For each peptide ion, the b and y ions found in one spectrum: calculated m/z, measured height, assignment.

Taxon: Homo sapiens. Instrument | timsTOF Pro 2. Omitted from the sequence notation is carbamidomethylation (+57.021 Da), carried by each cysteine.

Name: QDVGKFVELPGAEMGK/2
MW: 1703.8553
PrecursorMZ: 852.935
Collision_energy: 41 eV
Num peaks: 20
335.175 99 y(3)
343.161 51 b(3)
464.217 73 y(4)
528.278 61 b(5)
592.276 43 y(6)
675.346 73 b(6)
689.329 78 y(7)
774.414 53 b(7)
802.413 42 y(8)
903.457 94 b(8)
931.455 53 y(9)
1016.541 24 b(9)
1030.524 11 y(10)
1113.594 21 b(10)
1177.592 59 y(11)
1241.652 100 b(12)
1362.709 49 y(13)
1370.695 82 b(13)
1461.777 30 y(14)
1558.757 69 b(15)

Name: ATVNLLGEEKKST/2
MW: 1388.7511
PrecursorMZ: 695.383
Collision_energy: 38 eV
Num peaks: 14
386.203 77 b(4)
463.287 26 y(4)
499.287 48 b(5)
592.330 56 y(5)
612.372 52 b(6)
669.393 39 b(7)
721.373 50 y(6)
778.394 100 y(7)
798.436 52 b(8)
891.478 77 y(8)
927.478 33 b(9)
1004.562 61 y(9)
1118.605 48 y(10)
1183.668 60 b(11)

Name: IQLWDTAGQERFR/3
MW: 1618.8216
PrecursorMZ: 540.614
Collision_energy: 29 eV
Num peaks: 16
242.150 23 b(2)
322.187 28 y(2)
355.234 36 b(3)
432.228 30 y(7)++
478.288 25 y(3)
482.752 36 y(8)++
540.265 62 y(9)++
607.331 35 y(4)
633.305 92 y(10)++
656.340 17 b(5)
689.847 100 y(11)++
735.390 32 y(5)
753.876 34 y(12)++
757.388 34 b(6)
792.411 25 y(6)
1079.523 29 y(9)

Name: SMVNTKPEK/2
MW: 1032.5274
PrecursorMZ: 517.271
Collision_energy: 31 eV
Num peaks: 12
219.080 22 b(2)
276.155 14 y(2)
318.148 22 b(3)
373.208 52 y(3)
432.191 20 b(4)
501.303 16 y(4)
533.239 15 b(5)
602.351 14 y(5)
716.394 100 y(6)
815.462 17 y(7)
887.429 41 b(8)
946.503 11 y(8)

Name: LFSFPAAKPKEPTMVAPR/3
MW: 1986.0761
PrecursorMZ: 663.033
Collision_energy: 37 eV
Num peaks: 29
261.160 29 b(2)
272.172 24 y(2)
287.163 52 y(5)++
343.209 54 y(3)
348.192 31 b(3)
386.213 60 y(7)++
442.277 32 y(4)
495.260 14 b(4)
514.781 47 y(9)++
563.308 37 y(10)++
573.318 24 y(5)
627.355 44 y(11)++
662.874 36 y(12)++
663.350 49 b(6)
674.365 31 y(6)
698.392 37 y(13)++
746.919 100 y(14)++
771.418 56 y(7)
773.410 29 b(14)++
820.453 33 y(15)++
863.969 52 y(16)++
900.461 34 y(8)
937.503 45 y(17)++
1028.556 13 y(9)
1087.630 36 b(10)
1125.609 18 y(10)
1216.672 11 b(11)
1253.703 16 y(11)
1324.741 21 y(12)

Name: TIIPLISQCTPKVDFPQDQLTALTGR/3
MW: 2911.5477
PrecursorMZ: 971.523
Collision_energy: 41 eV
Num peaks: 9
328.223 45 b(3)
538.360 50 b(5)
600.323 74 y(11)++
618.357 43 y(6)
651.444 66 b(6)
673.857 54 y(12)++
1131.563 100 y(20)++
1293.173 50 y(23)++
1560.802 61 y(14)

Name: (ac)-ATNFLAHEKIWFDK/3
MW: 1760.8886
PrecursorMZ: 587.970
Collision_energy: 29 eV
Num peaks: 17
262.140 31 y(2)
409.208 12 y(3)
463.722 4 b(8)++
551.788 35 y(8)++
587.306 43 y(9)++
589.298 35 b(5)
595.287 39 y(4)
643.848 42 y(10)++
708.372 29 y(5)
717.382 64 y(11)++
774.404 100 y(12)++
824.928 73 y(13)++
836.466 23 y(6)
965.509 4 y(7)
1054.532 29 b(9)
1102.568 8 y(8)
1173.605 10 y(9)

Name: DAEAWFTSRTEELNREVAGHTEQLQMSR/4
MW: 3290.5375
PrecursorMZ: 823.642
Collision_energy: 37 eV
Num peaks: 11
387.151 38 b(4)
496.745 57 y(8)++
521.250 29 y(4)
565.275 58 y(9)++
634.334 37 y(5)
678.838 100 y(12)++
762.393 45 y(6)
891.435 19 y(7)
992.483 29 y(8)
1082.009 52 b(19)++
1150.538 36 b(20)++